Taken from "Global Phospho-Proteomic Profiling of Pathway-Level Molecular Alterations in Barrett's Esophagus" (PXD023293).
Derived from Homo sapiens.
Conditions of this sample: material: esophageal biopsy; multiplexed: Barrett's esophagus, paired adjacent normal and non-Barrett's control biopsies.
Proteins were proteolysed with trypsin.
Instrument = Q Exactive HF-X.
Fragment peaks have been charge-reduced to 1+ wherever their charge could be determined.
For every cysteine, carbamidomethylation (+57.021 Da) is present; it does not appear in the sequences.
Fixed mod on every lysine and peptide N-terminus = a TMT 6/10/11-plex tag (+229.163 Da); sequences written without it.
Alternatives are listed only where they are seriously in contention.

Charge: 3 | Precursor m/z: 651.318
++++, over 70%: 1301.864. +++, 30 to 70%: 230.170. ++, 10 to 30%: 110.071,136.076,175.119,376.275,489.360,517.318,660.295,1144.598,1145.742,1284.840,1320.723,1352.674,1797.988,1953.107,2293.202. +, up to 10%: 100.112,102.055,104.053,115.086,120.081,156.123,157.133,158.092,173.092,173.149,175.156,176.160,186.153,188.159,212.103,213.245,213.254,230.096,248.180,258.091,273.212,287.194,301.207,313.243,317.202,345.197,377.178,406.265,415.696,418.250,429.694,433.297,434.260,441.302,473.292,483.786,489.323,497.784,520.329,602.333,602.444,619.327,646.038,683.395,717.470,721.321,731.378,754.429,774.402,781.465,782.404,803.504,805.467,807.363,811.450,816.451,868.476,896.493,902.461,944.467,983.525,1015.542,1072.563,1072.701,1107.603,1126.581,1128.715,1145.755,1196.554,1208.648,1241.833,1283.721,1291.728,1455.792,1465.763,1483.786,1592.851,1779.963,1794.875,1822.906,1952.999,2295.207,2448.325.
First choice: TSVPCAGATAFPADSDR (confidence 90%)
Mods: only the fixed ones | Bonds covered: 8 of 16 | Protein: Cysteine protease ATG4B (ATG4B, Q9Y4P1) | Position in protein: 185-201
Interpreted peaks: 175.119 [y1]; 377.178 [y3]; 660.295 [y6]; 807.363 [y7]; 418.250 [b2]; 517.318 [b3]; 774.402 [b5]; 902.461 [b7]; 158.092 [y1-NH3]; 489.323 [a3]; 120.081 [F immonium]; 230.170 [cleaved tag]